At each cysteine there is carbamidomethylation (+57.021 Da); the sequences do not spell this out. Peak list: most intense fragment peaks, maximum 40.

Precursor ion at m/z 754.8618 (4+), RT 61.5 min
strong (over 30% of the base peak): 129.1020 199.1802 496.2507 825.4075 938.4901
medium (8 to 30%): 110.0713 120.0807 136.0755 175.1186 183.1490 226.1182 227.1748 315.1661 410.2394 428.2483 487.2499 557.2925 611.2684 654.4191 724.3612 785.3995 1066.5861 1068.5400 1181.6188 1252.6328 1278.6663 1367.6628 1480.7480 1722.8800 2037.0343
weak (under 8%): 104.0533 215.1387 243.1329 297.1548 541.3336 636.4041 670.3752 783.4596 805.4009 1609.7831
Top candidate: HSDNKIDFQEYMVMPIGAESIHEAVR - possible, 60%
Neutral mass: 3015.418 Da
Assigned peaks: immonium M = 104.0533, immonium H = 110.0713, immonium F = 120.0807, immonium Y = 136.0755, y1 = 175.1186, y10 = 1068.5400, y11 = 1181.6188, y12 = 1278.6663
Probably co-isolated: LIADKLEIDADKITLDSSFR (3+, m/z 755.08): b2 = 227.1748, y4 = 496.2507, b5 = 541.3336, b6 = 654.4191, y6 = 724.3612, b7 = 783.4596, y7 = 825.4075, y8 = 938.4901, y9 = 1066.5861, y15 = 1722.8800

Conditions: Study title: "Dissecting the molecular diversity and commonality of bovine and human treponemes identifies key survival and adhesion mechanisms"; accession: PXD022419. The sample: material: cell pellet. Cleaved with trypsin. MS instrument: Q Exactive.